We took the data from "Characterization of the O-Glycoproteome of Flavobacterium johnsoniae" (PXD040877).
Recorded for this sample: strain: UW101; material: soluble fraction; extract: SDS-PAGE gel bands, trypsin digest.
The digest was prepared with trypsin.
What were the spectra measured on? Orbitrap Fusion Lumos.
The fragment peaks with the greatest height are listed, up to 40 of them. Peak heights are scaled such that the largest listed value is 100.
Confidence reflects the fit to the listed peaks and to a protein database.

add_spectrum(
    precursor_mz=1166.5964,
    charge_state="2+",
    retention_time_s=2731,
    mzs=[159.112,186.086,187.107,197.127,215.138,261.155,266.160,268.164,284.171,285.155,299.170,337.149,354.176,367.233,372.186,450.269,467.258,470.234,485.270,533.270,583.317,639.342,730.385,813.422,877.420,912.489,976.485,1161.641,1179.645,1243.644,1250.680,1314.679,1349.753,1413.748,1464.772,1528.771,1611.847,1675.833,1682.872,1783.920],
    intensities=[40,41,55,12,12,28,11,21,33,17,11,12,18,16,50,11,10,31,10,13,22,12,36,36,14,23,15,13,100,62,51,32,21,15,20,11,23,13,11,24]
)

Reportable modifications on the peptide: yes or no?
Yes, the peptide bears oxidation on M16.

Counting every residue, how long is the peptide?
It has 22 residues.

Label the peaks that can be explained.
  284.171 y(2) +HK
  470.234 y(4) +GE
  583.317 y(5) +L
  730.385 y(6) +F
  877.420 y(7) +M[Oxidation]
  976.485 y(8) +V
  1243.644 y(11) +PAV
  1314.679 y(12) +A
  1413.748 y(13) +V
  1528.771 y(14) +D
  1675.833 y(15) +F
  187.107 b(2) +SV
  372.186 b(4) +GQ
  485.270 b(5) +I
  266.160 y(2)-H2O
  813.422 y(7)-CH4SO
  912.489 y(8)-CH4SO
  1179.645 y(11)-CH4SO
  1250.680 y(12)-CH4SO
  1349.753 y(13)-CH4SO
  1464.772 y(14)-CH4SO
  1611.847 y(15)-CH4SO
  1682.872 y(16)-CH4SO
  1783.920 y(17)-CH4SO
  354.176 b(4)-H2O
  467.258 b(5)-H2O
  639.342 b(7)-H2O
  159.112 a(2)
  186.086 internal GQ
  197.127 internal IT-H2O
  215.138 internal IT
  268.164 internal VAP
  285.155 internal VGQ
  299.170 internal GQI
  367.233 internal PAVV

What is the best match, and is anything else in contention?
SVGQITAFDVAPAVVM[Oxidation]FLGEHK [confident, 99%]

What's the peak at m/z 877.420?
The ion y(7) accounts for m/z 877.420: the last 7 residues (MFLGEHK), charge 1+.

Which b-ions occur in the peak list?
b2, b4 and b5.

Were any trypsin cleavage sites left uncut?
Zero missed sites.

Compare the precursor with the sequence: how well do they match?
The theoretical value, m/z 1166.6039, yields a relative error of -6.5 ppm.